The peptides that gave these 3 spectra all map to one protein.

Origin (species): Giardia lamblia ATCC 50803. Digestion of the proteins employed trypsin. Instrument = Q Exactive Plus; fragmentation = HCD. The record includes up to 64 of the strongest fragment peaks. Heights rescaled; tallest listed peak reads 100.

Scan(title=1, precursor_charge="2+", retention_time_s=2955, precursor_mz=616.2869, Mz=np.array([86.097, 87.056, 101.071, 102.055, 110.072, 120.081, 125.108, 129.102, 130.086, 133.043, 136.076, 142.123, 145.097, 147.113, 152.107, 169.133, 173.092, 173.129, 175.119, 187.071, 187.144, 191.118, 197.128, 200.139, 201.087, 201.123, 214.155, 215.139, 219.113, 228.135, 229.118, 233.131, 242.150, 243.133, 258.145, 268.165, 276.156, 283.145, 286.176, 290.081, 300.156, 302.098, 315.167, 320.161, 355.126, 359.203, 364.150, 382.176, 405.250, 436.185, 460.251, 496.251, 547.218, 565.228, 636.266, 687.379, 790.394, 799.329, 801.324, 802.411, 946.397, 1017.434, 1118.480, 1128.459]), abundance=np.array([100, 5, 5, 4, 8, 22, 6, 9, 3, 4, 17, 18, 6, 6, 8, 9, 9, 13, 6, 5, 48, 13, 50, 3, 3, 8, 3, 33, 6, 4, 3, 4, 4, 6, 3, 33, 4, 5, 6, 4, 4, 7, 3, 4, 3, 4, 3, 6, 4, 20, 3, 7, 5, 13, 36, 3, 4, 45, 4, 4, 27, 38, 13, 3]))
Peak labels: y1 +K = 147.113; y2 +E = 276.156; y3 +C(cam) = 436.185; y4 +E = 565.228; y5 +A = 636.266; y6 +Y = 799.329; y7 +F = 946.397; y8 +A = 1017.434; y9 +T = 1118.480; b2 +LT = 215.139; b3 +A = 286.176; y1-H2O = 129.102; y1-NH3 = 130.086; y2-H2O = 258.145; y4-H2O = 547.218; b2-H2O = 197.128; b3-H2O = 268.165; a2 = 187.144; internal-TA-CO = 145.097; internal-TA = 173.092; internal-AF-CO = 191.118; internal-AE = 201.087; internal-AF = 219.113; internal-EC(cam) = 290.081; internal-TAF = 320.161; internal-YAE = 364.150; internal-AFY = 382.176; immonium L/I = 86.097; immonium E = 102.055; immonium F = 120.081; immonium C(cam) = 133.043; immonium Y = 136.076
Sequences that fit:
  LTAFYAEC(cam)EK (high)

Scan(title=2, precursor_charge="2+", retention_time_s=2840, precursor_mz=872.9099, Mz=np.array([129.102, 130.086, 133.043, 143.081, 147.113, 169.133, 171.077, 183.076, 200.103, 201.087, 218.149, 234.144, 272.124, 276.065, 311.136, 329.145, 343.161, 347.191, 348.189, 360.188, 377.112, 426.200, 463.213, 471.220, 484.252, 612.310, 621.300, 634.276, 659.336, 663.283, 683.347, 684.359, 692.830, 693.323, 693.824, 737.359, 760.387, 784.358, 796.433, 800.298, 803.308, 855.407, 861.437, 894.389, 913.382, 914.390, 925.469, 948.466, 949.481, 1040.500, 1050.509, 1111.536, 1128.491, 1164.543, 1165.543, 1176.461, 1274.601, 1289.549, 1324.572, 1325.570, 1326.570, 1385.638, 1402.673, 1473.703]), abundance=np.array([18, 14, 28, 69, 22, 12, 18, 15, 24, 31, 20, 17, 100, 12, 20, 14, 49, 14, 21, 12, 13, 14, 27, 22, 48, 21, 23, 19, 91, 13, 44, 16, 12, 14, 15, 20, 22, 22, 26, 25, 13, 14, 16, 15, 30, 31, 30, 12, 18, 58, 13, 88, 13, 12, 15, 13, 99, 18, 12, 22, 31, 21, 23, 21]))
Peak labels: y1 +K = 147.113; y2 +A = 218.149; y3 +E = 347.191; y4 +H = 484.252; y5 +Q = 612.310; y6 +A = 683.347; y7 +L = 796.433; y8 +E = 925.469; y9 +D = 1040.500; y10 +A = 1111.536; y11 +Y = 1274.601; y13 +AQ = 1473.703; y13²⁺ = 737.359; b2 +AA = 143.081; b3 +E = 272.124; b4 +A = 343.161; b5 +Q = 471.220; y1-H2O = 129.102; y1-NH3 = 130.086; y12-NH3 = 1385.638; y12-H2O²⁺ = 692.830; y12-NH3²⁺ = 693.323; internal-AE-H2O = 183.076; internal-AQ = 200.103; internal-AE = 201.087; internal-EAQ-H2O = 311.136; internal-EAQ = 329.145; y12-NH3²⁺ isotope = 693.824
Sequences that fit:
  AAEAQYADELAQHEAK (high)

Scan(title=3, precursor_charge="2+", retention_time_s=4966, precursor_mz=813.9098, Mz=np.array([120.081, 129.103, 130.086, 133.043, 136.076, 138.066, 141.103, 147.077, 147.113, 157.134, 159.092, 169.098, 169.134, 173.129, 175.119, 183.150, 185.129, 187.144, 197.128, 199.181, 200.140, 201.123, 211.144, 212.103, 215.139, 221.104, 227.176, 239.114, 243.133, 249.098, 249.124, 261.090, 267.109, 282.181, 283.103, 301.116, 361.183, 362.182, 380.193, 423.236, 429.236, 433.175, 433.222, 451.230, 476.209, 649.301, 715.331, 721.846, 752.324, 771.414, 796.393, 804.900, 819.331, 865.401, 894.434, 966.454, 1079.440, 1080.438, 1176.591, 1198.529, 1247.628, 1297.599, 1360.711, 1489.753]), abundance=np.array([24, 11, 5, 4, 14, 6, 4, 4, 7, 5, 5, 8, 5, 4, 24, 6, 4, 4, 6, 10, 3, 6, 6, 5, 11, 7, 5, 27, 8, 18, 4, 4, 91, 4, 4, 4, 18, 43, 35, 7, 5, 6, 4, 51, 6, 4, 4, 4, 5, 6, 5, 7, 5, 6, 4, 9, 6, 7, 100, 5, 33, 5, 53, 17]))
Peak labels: y1 +R = 175.119; y3 +AD = 361.183; y4 +D = 476.209; y6 +FE = 752.324; y7 +L = 865.401; y8 +T = 966.454; y10 +PL = 1176.591; y11 +A = 1247.628; y12 +L = 1360.711; y13 +E = 1489.753; b2 +HE = 267.109; b3 +L = 380.193; b4 +A = 451.230; b2-H2O = 249.098; b3-H2O = 362.182; b4-H2O = 433.222; a2 = 239.114; a4 = 423.236; precursor-H2O²⁺ = 804.900; internal-AP-CO = 141.103; internal-LA-CO = 157.134; internal-AP = 169.098; internal-PL-CO = 183.150; internal-LA = 185.129; internal-LT-CO = 187.144; internal-LT-H2O = 197.128; internal-PL = 211.144; internal-LT = 215.139; internal-EL = 243.133; internal-LAP = 282.181; immonium F = 120.081
Sequences that fit:
  HELAPLTLFEDADR (high)

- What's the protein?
  Heat-shock protein (GL50803_0016412, A8BQB8, Giardia intestinalis).

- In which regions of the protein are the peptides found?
  AAEAQYADELAQHEAK (560-575), LTAFYAECEK (782-791), HELAPLTLFEDADR (799-812).

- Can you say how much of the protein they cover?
  Coverage by residue: 40 of 845 (5%).